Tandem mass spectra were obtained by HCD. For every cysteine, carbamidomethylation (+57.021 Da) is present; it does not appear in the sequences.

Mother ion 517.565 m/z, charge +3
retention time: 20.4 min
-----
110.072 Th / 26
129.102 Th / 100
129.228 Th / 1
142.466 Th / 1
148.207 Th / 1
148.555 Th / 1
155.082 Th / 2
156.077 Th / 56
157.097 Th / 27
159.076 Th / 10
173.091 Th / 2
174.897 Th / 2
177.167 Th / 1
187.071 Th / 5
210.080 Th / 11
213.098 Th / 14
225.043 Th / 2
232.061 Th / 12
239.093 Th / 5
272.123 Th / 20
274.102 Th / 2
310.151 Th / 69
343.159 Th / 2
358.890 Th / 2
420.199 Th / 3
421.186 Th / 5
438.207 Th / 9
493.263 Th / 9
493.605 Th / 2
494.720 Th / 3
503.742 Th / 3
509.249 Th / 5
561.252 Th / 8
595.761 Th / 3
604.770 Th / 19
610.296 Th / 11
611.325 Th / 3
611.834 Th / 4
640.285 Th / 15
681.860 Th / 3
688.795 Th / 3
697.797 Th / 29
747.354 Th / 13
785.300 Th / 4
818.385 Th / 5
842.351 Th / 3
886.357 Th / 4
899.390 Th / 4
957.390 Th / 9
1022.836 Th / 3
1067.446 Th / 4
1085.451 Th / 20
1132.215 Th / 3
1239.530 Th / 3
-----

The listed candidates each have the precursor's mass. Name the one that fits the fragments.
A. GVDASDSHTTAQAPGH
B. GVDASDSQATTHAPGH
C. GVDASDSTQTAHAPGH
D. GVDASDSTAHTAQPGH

Select D (GVDASDSTAHTAQPGH).

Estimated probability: 99%
Identified fragments: {"immonium H": 110.072, "a2": 129.102, "int PG": 155.082, "y1": 156.077, "b2": 157.097, "int AS": 159.076, "int TA": 173.091, "int DA": 187.071, "y2": 213.098, "b3": 272.123, "int DAS": 274.102, "y3": 310.151, "b4": 343.159, "y4-H2O": 420.199, "y4-NH3": 421.186, "y4": 438.207, "y10++": 503.742, "y5": 509.249, "y11++": 561.252, "y12-H2O++": 595.761, "y12++": 604.770, "y6": 610.296, "y13++": 640.285, "y14-H2O++": 688.795, "y14++": 697.797, "y7": 747.354, "y8": 818.385}